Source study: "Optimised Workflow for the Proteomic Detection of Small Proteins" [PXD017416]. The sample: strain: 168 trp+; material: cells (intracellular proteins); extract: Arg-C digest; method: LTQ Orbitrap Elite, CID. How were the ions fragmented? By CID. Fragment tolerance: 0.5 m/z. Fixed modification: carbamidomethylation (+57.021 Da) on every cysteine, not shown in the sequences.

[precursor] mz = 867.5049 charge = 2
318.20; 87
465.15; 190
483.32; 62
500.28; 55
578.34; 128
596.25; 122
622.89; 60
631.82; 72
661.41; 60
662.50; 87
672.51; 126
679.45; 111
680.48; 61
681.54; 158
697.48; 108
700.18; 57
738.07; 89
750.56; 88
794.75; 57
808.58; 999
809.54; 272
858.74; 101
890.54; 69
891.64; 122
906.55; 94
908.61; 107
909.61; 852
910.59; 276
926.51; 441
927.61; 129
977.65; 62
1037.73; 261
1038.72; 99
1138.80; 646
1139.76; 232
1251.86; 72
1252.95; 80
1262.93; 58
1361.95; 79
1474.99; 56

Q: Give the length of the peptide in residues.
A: It has 16 residues.

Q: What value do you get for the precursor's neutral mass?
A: Take the m/z, subtract 1.00728, multiply what remains by 2, and you get 1732.995 Da.

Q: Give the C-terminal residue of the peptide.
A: K (lysine).

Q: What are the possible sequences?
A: SFTFITKTPPAAVLLK
Match confidence: 0.99

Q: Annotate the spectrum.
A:
y8	808.58
y9 +T	909.61
y10 +K	1037.73
y11 +T	1138.80
y12 +I	1251.86
y13++ +F	700.18
y14++ +T	750.56
b4	483.32
b5 +I	596.25
b6 +T	697.48
b8 +KT	926.51
b12++	631.82
b13 +V	1361.95
b13++	681.54
b14 +L	1474.99
b14++	738.07
b15++ +L	794.75
y9-H2O	891.64
b3-H2O	318.20
b4-H2O	465.15
b5-H2O	578.34
b6-H2O	679.45
b8-H2O	908.61
b12-H2O++	622.89
parent-H2O++	858.74
b6-H2O 13C	680.48
y8 13C	809.54
y9 13C	910.59
b8 13C	927.61
y10 13C	1038.72
y11 13C	1139.76

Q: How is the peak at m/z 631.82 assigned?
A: At m/z 631.82: b12++, corresponding to the first 12 residues (SFTFITKTPPAA), charge 2+.

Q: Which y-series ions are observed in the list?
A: y8, y9, y10, y11, y12, y13 and y14.

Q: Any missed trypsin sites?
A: 1 (after K7).

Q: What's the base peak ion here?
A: Assignment for m/z 808.58: y8, i.e. the last 8 residues (PPAAVLLK), charge 1+.